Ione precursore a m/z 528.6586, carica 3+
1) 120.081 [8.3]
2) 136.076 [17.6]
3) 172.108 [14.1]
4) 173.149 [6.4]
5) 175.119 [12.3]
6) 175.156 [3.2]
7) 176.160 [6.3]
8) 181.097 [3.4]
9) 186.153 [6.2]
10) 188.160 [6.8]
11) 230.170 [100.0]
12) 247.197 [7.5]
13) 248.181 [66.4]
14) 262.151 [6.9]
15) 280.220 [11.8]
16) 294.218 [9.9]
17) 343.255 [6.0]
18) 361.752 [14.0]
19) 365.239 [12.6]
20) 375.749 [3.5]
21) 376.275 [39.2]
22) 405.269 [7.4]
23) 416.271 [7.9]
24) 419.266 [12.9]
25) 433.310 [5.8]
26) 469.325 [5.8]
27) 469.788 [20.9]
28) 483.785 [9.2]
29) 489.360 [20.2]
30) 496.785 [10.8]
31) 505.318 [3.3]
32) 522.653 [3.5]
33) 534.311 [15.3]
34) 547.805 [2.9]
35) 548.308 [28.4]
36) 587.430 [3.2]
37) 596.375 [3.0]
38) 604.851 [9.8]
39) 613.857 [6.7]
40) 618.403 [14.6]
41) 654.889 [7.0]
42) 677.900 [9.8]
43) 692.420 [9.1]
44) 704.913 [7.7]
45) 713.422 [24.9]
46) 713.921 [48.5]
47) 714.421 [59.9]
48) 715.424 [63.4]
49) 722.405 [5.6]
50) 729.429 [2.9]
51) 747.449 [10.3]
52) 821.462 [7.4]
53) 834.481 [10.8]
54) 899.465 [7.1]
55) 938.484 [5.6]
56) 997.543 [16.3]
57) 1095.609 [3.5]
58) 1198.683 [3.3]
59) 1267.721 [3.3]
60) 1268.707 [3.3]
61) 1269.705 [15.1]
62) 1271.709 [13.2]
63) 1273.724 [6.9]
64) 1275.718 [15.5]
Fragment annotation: 376.28 -> y1 +K[TMT6plex] | 489.36 -> y2 +L | 618.40 -> y3 +E | 747.45 -> y4 +E | 834.48 -> y5 +S | 997.54 -> y6 +Y | 587.43 -> b1 +[TMT6plex]-K[TMT6plex] | 294.22 -> b1^2 | 375.75 -> b2^2 +Y | 419.27 -> b3^2 +S | 483.79 -> b4^2 +E | 1095.61 -> b5 +E | 548.31 -> b5^2 | 604.85 -> b6^2 +L | 729.43 -> y4-H2O | 522.65 -> precursor-H2O^3 | 136.08 -> imm Y | 230.17 -> tag ion
Ranked matches:
  [TMT6plex]-K[TMT6plex]YSEELK[TMT6plex] (99%)
PTMs: a TMT 6/10/11-plex tag on the N-terminus, a TMT 6/10/11-plex tag on K1 and a TMT 6/10/11-plex tag on K7
Formula: C64[13C]12H125N12[15N]3O20
Monoisotopic mass: 1582.9539 Da
Share of listed intensity explained: 35%
Backbone bonds with an ion: 6 of 6
Protein: Pre-mRNA-splicing regulator WTAP (WTAP, Q15007)
Position in protein: 192-198
Observed mass: 1582.954 Da
Residues the ladder does not order: none

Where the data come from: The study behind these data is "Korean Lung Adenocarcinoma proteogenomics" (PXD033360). The sample derives from Homo sapiens. The sample: material: lung tissue; clinical group: never-smoker lung adenocarcinoma without EGFR or ALK alteration; extract: tryptic peptides, high-pH reversed-phase fraction, global proteome; fraction: 4. Enzyme: trypsin. Fragmentation by HCD; spectra measured on Q Exactive.